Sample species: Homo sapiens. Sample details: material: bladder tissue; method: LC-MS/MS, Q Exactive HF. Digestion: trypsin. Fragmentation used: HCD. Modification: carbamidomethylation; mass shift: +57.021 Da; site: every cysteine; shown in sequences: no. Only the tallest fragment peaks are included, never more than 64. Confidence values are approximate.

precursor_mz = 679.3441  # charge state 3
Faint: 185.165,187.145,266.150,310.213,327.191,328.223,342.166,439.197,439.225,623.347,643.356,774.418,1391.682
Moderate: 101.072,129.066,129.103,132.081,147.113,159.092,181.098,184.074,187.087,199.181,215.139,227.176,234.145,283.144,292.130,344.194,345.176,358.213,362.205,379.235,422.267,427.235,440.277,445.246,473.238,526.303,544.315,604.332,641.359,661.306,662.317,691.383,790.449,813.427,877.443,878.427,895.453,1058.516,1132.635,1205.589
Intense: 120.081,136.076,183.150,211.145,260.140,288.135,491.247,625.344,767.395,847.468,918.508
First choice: TWPLFSVFYQYLEQSK (99%)
Calculated mass: 2035.0091 Da
Matched intensity: 64%
Bond coverage: 11 of 15
Source protein: DCN1-like protein 5 (DCUN1D5, Q9BTE7)
Protein positions: 173-188
Taxon: Homo sapiens
Measured neutral mass: 2035.010 Da
Order taken from the database: T1-W2, P3-F5, S6-V7
Ions assigned: 101.07 -> imm Q; 120.08 -> imm F; 129.10 -> y1-H2O+; 136.08 -> imm Y; 147.11 -> y1+; 159.09 -> imm W; 183.15 -> int(PL-CO); 211.15 -> int(PL); 234.15 -> y2+; 260.14 -> a2+; 288.14 -> b2+; 292.13 -> int(YQ); 344.19 -> y3-H2O+; 345.18 -> y3-NH3+; 358.21 -> int(PLF); 362.21 -> y3+; 439.20 -> int(FYQ); 439.23 -> y7-H2O++; 445.25 -> int(PLFS); 473.24 -> y4-H2O+; 491.25 -> y4+; 544.32 -> int(PLFSV); 604.33 -> y5+; 691.38 -> int(PLFSVF); 767.40 -> y6+; 813.43 -> b7-H2O+; 877.44 -> y7-H2O+; 878.43 -> y7-NH3+; 895.45 -> y7+; 1058.52 -> y8+; 1205.59 -> y9+; 1391.68 -> y11+